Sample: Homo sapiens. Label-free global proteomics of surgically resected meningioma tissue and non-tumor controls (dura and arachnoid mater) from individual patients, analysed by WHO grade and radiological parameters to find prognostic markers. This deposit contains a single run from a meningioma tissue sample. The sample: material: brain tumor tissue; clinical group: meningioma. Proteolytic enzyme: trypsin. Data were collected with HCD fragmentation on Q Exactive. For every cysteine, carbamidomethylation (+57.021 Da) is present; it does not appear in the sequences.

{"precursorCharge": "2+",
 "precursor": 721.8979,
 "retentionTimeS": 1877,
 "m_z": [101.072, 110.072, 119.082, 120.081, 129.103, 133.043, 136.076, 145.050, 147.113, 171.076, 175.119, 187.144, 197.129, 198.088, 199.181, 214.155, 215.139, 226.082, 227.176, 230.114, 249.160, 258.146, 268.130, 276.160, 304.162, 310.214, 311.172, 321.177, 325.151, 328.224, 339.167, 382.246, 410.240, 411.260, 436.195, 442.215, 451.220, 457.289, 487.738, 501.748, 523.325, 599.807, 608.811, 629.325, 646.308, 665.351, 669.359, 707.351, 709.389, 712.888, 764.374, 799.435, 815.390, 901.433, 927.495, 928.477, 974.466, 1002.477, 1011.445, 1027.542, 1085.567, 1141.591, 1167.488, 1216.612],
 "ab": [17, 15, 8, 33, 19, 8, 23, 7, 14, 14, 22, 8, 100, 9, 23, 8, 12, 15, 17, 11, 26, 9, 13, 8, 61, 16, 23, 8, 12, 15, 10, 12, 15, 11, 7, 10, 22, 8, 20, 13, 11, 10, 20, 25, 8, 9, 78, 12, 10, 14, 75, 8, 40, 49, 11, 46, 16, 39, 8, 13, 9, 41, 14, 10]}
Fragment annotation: 110.072 imm. H | 133.043 imm. C(cam) | 175.119 y1+ | 199.181 a2+ | 227.176 b2+ | 230.114 int. GTA | 310.214 b3-H2O+ | 328.224 b3+ | 410.240 b8-H2O++ | 436.195 y3+ | 442.215 y8-H2O++ | 451.220 y8++ | 501.748 y9++ | 599.807 y11-H2O++ | 608.811 y11++ | 665.351 y12++ | 707.351 y6+ | 712.888 precursor-H2O++ | 764.374 y7+ | 901.433 y8+ | 1002.477 y9+ | 1216.612 y11+
What it could be: {"ILTLTHGTAVCTR": 0.99}
PTMs: only the fixed ones
Precursor mass error: +7.0 ppm
Matched intensity: 34%
Bonds covered: 9 of 12
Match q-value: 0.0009
Protein: Fatty acid-binding protein, heart (FABP3, P05413)
Position in protein: 115-127
Protein's organism: Homo sapiens
Observed mass: 1441.781 Da